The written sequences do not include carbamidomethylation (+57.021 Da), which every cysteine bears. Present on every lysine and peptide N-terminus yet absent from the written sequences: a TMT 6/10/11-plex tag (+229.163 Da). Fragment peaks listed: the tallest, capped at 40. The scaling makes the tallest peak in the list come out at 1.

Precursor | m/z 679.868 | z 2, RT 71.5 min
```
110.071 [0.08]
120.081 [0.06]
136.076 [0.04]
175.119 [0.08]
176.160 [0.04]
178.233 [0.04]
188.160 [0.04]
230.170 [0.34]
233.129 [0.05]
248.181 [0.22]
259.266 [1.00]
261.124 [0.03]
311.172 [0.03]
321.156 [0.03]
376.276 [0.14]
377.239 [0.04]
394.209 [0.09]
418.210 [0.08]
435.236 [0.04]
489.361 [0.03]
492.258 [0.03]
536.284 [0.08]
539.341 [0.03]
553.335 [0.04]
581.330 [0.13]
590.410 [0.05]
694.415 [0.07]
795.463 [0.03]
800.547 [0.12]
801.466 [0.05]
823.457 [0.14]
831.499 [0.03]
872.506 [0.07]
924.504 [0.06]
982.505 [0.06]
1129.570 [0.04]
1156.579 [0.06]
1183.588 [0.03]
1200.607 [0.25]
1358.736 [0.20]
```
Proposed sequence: FGFIETPYR
Reliability: 0.99
Theoretical neutral mass: 1357.7233 Da
Intensity explained: 38%
Cleavages seen: 6 of 8
Protein's organism: Bacillus subtilis
Observed mass: 1357.721 Da
Residues the ladder does not order: G2-F3, P7-Y8
Assignments: 120.08 is immonium F, 136.08 is immonium Y, 175.12 is y1+, 230.17 is tag ion, 321.16 is y2-NH3+, 377.24 is b1+, 418.21 is y3-NH3+, 435.24 is y3+, 536.28 is y4+, 553.34 is a3+, 581.33 is b3+, 694.42 is b4+, 795.46 is a5+, 823.46 is b5+, 924.50 is b6+, 982.51 is y8+, 1358.74 is precursor+

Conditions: Taxonomy: Bacillus subtilis PY79. Experimental condition: strain: PY79; material: mature spores; extract: high pH reversed-phase peptide fraction; fraction: 6. Digestion: trypsin. Instrument | Orbitrap Fusion.